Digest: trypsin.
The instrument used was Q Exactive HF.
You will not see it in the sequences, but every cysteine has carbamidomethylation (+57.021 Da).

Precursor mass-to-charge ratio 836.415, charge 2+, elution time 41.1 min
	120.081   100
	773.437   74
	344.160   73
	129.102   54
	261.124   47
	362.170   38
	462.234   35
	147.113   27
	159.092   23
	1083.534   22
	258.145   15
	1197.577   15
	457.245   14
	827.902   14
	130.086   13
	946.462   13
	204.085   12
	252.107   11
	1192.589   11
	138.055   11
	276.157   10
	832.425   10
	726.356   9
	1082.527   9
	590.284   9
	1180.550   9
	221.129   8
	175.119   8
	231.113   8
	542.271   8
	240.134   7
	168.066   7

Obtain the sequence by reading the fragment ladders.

The precursor sits at m/z 836.415 with charge 2+, so the neutral mass is 1670.815 Da.

With water plus a proton (19.018) as the starting point, the y ladder from the C-terminus reads:
y1 147.113: +128.095 = K
y2 276.157: +129.044 = E
y3 462.234: +186.077 = W
y4 590.284: +128.050 = Q
y6 832.425: +242.141 = a gap, perhaps E + L/I, or K + N
y7 946.462: +114.037 = N
y8 1083.534: +137.072 = H
y9 1197.577: +114.043 = N
Spacing between the final y ion and MH+: 474.25 = residues left unassigned

For the b series, read from the N-terminus and start from a proton (1.007):
b2 261.124: +260.117 = a gap, perhaps L/I + M(+15.99), or P + Y
b3 362.170: +101.046 = T
b? 726.356: +364.186 = residues left unassigned
b? 1082.527: +356.171 = residues left unassigned

b 362.170 plus y 1197.577 differs from the neutral mass plus two protons by 113.08 = L/I

Result: [gap 260.117]TLNHN[gap 242.141]QWEK, incomplete where a mass is shown. L stands for leucine or isoleucine, which have the same mass.

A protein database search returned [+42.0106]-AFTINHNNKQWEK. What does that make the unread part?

260.117 Da is [+42.0106]-AF, whose residues add up to 260.116.
242.141 Da is NK, whose residues add up to 242.138.
The whole peptide comes to 1670.817 Da, against 1670.815 measured.

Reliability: confident, 99%
Explained peaks:
  120.081 immonium F
  344.160 b3-H2O
  129.102 y1-H2O
  261.124 b2
  362.170 b3
  462.234 y3
  147.113 y1
  159.092 immonium W
  1083.534 y8
  258.145 y2-H2O
  1197.577 y9
  457.245 b4-H2O
  827.902 prec-NH3++
  130.086 y1-NH3
  946.462 y7
  252.107 int(NH)
  1192.589 b10-H2O
  276.157 y2
  832.425 y6
  726.356 b6
  1082.527 b9
  590.284 y4
  1180.550 y9-NH3
  542.271 y8++